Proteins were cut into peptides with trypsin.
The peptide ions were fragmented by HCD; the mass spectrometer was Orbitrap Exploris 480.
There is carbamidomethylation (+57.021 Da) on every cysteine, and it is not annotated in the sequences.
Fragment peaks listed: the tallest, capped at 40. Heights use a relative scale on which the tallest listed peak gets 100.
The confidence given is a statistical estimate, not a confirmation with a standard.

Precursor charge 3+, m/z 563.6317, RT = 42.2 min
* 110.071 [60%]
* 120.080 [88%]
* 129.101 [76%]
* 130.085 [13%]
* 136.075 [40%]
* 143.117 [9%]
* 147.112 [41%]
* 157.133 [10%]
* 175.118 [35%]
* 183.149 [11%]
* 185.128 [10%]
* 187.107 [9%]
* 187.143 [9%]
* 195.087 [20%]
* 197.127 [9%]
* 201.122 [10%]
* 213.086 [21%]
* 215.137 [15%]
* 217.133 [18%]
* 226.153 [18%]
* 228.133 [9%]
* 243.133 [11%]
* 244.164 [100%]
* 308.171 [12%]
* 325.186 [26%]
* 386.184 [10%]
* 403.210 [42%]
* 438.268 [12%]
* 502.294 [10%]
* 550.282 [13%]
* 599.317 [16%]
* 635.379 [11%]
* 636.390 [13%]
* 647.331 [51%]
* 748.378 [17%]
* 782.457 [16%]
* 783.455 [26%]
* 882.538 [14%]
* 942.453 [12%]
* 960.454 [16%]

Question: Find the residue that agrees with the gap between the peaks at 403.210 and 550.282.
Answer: It works out to 147.072, which fits phenylalanine (F) (residue mass 147.068).

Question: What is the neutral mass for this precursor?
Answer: 1687.873 Da; that is (m/z − 1.00728) times 3.

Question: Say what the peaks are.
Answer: 120.080 (Imm-F), 136.075 (Imm-Y), 175.118 (y1), 325.186 (internal PLN), 386.184 (y3-NH3), 403.210 (y3), 438.268 (internal PLNL), 550.282 (y4), 599.317 (b5-NH3), 647.331 (y5), 748.378 (y6), 942.453 (y8-H2O), 960.454 (y8)

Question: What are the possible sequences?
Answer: KYPLNLPDTPFPMR
Probability correct: 99%

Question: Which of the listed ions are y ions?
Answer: y1, y3, y4, y5, y6 and y8.

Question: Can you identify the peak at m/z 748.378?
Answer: Ion: y6. m/z: 748.378. Corresponds to the last 6 residues (TPFPMR), charge 1+.

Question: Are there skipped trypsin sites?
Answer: 1 missed: after K1.